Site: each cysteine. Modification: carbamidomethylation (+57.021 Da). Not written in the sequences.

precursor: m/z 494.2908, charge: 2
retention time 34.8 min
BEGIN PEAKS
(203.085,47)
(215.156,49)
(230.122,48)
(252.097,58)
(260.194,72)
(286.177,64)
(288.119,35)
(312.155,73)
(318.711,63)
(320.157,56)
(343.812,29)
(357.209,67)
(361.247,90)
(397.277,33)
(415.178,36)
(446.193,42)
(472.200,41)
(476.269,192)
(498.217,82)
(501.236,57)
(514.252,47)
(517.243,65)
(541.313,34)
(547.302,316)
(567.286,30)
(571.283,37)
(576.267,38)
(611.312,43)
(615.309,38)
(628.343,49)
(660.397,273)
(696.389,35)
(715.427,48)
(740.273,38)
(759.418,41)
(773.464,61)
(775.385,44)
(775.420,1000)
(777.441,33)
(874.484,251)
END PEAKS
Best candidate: LVDLADTIK
Chance of being right: 99%
PTMs: none; Monoisotopic mass: 986.5648 Da; Precursor error: +2.3 ppm; Share of listed intensity explained: 62%; Precursor neutral mass: 986.567 Da; Order taken from the database: I8-K9
Labelled peaks: y4-NH3++ (230.122), y2 (260.194), internal-ADT (288.119), y3 (361.247), internal-DLAD (415.178), y4 (476.269), y5 (547.302), y6 (660.397), y7 (775.420), y8 (874.484)

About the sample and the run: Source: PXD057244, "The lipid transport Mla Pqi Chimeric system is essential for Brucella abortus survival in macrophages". Source organism: Brucella abortus. The study characterises Mpc, a lipid transport complex with homology to the Mla and Pqi systems, in Brucella abortus, looking at its roles in envelope stress tolerance, macrophage survival and outer membrane vesicle lipid composition. This proteomics dataset is a Strep-tag pull-down of MpcA from a strain carrying chromosomal MpcA-StrepTag, used to identify its interaction partners. Recorded for this sample: material: cell lysate; extract: Strep-tag affinity pull-down of MpcA (MagStrep XT beads). Digest: trypsin. Instrument for these spectra: timsTOF Pro.